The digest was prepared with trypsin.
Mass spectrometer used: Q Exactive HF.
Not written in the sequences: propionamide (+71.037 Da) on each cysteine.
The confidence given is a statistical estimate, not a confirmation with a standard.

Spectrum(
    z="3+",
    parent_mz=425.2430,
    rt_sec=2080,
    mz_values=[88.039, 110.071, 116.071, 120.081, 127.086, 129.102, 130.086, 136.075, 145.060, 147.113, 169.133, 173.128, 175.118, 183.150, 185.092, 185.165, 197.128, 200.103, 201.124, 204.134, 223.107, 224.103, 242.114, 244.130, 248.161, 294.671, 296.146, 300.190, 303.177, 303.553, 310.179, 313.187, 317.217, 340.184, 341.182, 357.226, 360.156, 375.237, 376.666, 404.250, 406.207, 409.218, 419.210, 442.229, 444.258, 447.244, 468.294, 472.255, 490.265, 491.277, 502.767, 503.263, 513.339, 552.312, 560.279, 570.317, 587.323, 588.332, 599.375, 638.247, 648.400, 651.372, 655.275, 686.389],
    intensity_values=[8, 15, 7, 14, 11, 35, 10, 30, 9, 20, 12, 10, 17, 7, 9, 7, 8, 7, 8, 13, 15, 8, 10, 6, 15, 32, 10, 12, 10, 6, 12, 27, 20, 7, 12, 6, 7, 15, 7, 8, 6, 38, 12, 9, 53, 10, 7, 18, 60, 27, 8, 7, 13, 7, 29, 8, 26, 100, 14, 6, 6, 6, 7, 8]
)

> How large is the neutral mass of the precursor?
By the relation M = (m/z − 1.00728) × 3, M is 1272.707 Da.

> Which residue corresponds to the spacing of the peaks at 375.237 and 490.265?
gap=115.028; residue=aspartate (D); residue mass=115.027

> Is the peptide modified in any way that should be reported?
None to report.

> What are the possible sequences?
KVFDPVPSGVTK
How sure: 99%

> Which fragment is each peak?
88.04 Imm-D; 116.07 y2-NH3++; 120.08 Imm-F; 129.10 y1-H2O; 130.09 y1-NH3; 147.11 y1; 224.10 int(PSG-H2O); 242.11 int(PSG); 244.13 int(SGV); 248.16 y2; 294.67 y6++; 341.18 int(VPSG); 357.23 b3-H2O; 360.16 int(FDP); 375.24 b3; 404.25 y4; 442.23 int(PSGVT); 472.26 b4-H2O; 490.27 b4; 491.28 y5; 570.32 y6-H2O; 587.32 b5; 588.33 y6; 686.39 b6

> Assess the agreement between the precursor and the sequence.
The expected m/z is 425.2432, making the error -0.5 ppm.